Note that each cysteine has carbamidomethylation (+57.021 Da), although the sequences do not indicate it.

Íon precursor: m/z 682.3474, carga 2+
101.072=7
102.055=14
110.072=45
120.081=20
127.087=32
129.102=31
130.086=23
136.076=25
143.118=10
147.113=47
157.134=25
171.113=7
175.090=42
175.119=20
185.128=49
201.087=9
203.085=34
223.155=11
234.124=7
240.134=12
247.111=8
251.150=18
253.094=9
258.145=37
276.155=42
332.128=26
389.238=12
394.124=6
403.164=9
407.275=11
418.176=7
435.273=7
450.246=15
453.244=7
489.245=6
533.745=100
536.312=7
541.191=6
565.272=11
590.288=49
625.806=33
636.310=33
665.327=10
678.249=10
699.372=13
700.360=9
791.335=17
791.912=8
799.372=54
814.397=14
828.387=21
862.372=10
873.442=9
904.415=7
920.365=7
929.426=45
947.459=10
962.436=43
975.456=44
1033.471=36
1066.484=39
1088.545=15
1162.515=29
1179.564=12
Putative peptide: IALHDDYFIEK
P(correct): 99%
Modified residues: none
Matched intensity: 61%
Backbone bonds with an ion: 10 of 10
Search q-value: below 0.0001
Observed mass: 1362.680 Da
Stretches of unproven order: none
Peak annotations: 102.055 (imm(E)) | 110.072 (imm(H)) | 120.081 (imm(F)) | 129.102 (y1-H2O) | 130.086 (y1-NH3) | 136.076 (imm(Y)) | 147.113 (y1) | 157.134 (a2) | 185.128 (b2) | 223.155 (int LH-CO) | 251.150 (int LH) | 253.094 (int HD) | 258.145 (y2-H2O) | 276.155 (y2) | 389.238 (y3) | 394.124 (int DDY) | 407.275 (a4) | 435.273 (b4) | 533.745 (y8 2+) | 536.312 (y4) | 541.191 (int DDYF) | 590.288 (y9 2+) | 625.806 (y10 2+) | 665.327 (b6) | 699.372 (y5) | 814.397 (y6) | 828.387 (b7) | 929.426 (y7) | 947.459 (a8) | 975.456 (b8) | 1066.484 (y8) | 1088.545 (b9) | 1179.564 (y9)

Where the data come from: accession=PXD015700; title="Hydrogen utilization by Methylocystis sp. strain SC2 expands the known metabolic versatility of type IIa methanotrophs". Sample organism: Methylocystis hydrogenophila. The sample: strain: SC2; material: cells. Digestion protease: trypsin. MS used: Q Exactive.